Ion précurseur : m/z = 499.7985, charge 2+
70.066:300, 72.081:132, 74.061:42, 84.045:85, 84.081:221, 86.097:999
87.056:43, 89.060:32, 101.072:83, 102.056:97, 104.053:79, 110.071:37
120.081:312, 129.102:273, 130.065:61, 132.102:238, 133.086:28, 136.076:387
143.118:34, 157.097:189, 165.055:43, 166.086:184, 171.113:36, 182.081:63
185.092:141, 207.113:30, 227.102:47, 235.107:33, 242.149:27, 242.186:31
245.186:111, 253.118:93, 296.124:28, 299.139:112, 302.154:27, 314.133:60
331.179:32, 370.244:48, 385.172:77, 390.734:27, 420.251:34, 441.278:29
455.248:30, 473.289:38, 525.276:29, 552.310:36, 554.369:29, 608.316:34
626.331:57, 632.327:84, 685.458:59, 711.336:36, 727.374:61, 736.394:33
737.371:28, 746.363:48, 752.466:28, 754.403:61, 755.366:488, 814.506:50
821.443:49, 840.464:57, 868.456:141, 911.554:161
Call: SPEAIKQLL
Confidence: 99%
Not ruled out: none
Mods: none
Chemical formula: C45H79N11O14
Calculated mass: 997.5808 Da
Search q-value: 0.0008
Observed mass: 997.582 Da
Residues whose order the peaks leave open: I5-Q7
Fragment annotation: L/I immonium (86.097), P immonium (70.066), y1 (132.102), K-NH3 immonium (84.081), a2 (157.097), y8 (911.554), b2 (185.092), y2 (245.186), E immonium (102.056), E-H2O immonium (84.045), Q immonium (101.072), b4 (385.172), b7 (754.403), b3 (314.133), y6 (685.458), y7 (814.506), internal IKQ (370.244), b7-H2O (736.394), internal AIKQ (441.278), b3-H2O (296.124)

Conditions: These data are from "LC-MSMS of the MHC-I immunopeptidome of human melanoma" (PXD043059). In terms of species, the sample is from Homo sapiens. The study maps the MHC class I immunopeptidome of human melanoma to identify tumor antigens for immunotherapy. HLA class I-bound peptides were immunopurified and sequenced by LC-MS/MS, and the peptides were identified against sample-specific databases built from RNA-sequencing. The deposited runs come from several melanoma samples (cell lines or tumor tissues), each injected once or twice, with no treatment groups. Conditions of this sample: extract: MHC class I immunoprecipitated peptides. Data were acquired on peptides that had not been treated with a protease. Instrument | orbitrap.